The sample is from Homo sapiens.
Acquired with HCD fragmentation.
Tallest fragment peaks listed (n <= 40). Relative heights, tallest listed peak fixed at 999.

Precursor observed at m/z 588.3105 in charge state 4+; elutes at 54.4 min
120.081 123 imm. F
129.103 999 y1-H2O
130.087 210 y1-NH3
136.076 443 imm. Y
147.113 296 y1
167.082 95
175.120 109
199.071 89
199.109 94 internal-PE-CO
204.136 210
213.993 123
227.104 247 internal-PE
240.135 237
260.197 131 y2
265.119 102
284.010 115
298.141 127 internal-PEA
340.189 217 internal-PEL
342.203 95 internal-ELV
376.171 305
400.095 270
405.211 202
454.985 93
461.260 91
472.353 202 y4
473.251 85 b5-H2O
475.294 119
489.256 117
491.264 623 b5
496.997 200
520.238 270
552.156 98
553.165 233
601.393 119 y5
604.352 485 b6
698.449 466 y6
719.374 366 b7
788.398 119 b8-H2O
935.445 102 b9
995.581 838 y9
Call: KGFTGIDSEYEKPEAPELVLK
Estimated probability: 99%
Chemical formula: C107H168N24O35
Calculated monoisotopic mass: 2349.2104 Da
Intensity explained: 67%
Bonds covered: 10 of 20
Protein: Bifunctional 3'-phosphoadenosine 5'-phosphosulfate synthase 1 (PAPSS1, O43252)
Taxon: Homo sapiens
Order taken from the database: K1-G5, S8-E9, Y10-K12, P13-A15, L18-V19